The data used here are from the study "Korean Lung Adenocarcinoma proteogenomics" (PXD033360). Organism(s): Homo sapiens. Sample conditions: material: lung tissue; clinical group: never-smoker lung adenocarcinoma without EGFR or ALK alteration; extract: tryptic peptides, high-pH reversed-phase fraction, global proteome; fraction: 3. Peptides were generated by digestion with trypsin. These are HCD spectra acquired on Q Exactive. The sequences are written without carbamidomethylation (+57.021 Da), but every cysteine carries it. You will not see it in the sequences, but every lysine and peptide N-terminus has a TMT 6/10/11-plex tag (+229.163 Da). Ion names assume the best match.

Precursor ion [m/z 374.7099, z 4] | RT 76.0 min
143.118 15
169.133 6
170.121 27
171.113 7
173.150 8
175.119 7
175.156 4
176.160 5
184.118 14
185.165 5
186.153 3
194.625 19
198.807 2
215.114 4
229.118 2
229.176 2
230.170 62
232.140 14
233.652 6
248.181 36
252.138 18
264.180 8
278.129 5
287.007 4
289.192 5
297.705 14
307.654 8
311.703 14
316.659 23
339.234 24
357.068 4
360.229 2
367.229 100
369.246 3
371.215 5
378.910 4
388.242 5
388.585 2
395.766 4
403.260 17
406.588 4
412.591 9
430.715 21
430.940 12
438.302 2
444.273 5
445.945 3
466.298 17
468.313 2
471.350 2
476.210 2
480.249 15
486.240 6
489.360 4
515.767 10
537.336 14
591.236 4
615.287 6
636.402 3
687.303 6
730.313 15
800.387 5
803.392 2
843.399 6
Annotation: 175.119 y1 +R | 232.140 y2 +G | 388.242 y3 +R | 194.625 y3++ | 252.138 y4++ +D | 316.659 y5++ +E | 430.715 y7++ +LD | 480.249 y8++ +V | 515.767 y9++ +A | 367.229 b1 +H | 184.118 b1++ | 466.298 b2 +V | 233.652 b2++ | 537.336 b3 +A | 636.402 b4 +V | 215.114 y2-NH3 | 371.215 y3-NH3 | 486.240 y4-NH3 | 615.287 y5-NH3 | 307.654 y5-H2O++ | 730.313 y6-NH3 | 843.399 y7-NH3 | 339.234 a1 | 438.302 a2 | 143.118 int(VA-CO) | 171.113 int(VA) | 229.118 int(LD) | 230.170 tag ion
Shortlist:
- HVAVLDEDRGR (confidence 0.99)
PTMs: only the fixed ones
Molecular formula: C60[13C]4H107N20[15N]O20
Intensity explained: 65%
Bonds covered: 9 of 10
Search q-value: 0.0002
From protein: Hexokinase-3 (HK3, P52790)
Organism: Homo sapiens
Observed mass: 1494.810 Da
Stretches of unproven order: L5-D6